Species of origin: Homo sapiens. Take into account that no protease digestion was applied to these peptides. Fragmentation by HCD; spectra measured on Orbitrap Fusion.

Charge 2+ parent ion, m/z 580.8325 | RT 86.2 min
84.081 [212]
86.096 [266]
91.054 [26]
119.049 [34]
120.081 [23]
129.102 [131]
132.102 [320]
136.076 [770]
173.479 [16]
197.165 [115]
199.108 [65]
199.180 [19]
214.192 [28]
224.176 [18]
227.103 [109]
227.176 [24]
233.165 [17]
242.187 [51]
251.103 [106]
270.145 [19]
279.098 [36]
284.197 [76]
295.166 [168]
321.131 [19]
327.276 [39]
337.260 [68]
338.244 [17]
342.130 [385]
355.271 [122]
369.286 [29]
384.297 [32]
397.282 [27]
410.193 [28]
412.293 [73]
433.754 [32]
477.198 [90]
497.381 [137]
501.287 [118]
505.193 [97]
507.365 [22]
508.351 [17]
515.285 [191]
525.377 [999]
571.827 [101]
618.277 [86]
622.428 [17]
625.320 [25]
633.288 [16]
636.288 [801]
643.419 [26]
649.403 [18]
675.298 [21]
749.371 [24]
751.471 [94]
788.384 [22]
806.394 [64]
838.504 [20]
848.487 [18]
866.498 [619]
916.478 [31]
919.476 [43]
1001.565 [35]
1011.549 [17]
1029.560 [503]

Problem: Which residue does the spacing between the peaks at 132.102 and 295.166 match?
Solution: Delta = 163.064; match: tyrosine (Y) (residue mass 163.063).

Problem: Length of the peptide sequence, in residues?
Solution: Residue count: 10.

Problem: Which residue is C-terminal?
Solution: Leucine or isoleucine, written L/I.

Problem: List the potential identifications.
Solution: KLLGLPEDYL (99%)

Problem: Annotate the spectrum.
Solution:
84.081	imm(K-NH3)
86.096	imm(L/I)
132.102	y1
136.076	imm(Y)
199.108	int(PE-CO)
199.180	int(LL-CO)
214.192	a2
224.176	b2-H2O
227.103	int(PE)
227.176	int(LL)
242.187	b2
251.103	int(DY-CO)
279.098	int(DY)
284.197	int(LLG)
295.166	y2
327.276	a3
337.260	b3-H2O
338.244	b3-NH3
342.130	int(PED)
355.271	b3
384.297	a4
397.282	int(LLGL)
410.193	y3
412.293	b4
433.754	b8²⁺
497.381	a5
505.193	int(PEDY)
507.365	b5-H2O
508.351	b5-NH3
515.285	b9²⁺
525.377	b5
571.827	precursor-H2O²⁺
618.277	y5-H2O
622.428	b6
636.288	y5
749.371	y6
751.471	b7
788.384	y7-H2O
806.394	y7
838.504	a8
848.487	b8-H2O
866.498	b8
919.476	y8
1001.565	a9
1011.549	b9-H2O
1029.560	b9

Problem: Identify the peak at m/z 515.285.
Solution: m/z 515.285 = b9²⁺; the first 9 residues (KLLGLPEDY), charge 2+.